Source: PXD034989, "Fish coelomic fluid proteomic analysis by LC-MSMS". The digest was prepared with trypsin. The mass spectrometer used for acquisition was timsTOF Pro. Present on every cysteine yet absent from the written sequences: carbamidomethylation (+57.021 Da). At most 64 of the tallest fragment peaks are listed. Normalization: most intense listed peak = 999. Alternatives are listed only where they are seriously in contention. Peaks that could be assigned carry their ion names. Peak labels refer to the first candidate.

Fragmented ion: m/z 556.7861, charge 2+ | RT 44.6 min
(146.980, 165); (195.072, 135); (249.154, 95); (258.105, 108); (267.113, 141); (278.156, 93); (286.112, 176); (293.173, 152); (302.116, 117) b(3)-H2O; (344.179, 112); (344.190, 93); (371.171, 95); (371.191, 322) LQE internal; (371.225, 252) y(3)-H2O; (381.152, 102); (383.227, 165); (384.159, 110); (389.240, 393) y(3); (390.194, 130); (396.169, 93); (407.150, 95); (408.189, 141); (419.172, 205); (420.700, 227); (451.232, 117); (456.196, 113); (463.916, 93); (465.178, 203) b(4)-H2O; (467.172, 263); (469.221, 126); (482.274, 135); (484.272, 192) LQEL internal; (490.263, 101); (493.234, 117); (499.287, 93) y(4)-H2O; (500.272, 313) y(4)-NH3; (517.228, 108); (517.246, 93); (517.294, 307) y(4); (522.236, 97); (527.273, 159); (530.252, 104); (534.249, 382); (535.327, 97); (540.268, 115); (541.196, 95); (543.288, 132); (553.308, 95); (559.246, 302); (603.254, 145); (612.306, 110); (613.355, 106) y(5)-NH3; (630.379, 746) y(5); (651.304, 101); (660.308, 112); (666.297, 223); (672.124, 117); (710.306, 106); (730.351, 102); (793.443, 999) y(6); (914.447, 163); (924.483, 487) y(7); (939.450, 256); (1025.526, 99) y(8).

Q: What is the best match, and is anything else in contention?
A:
- STMYLQELK: 0.99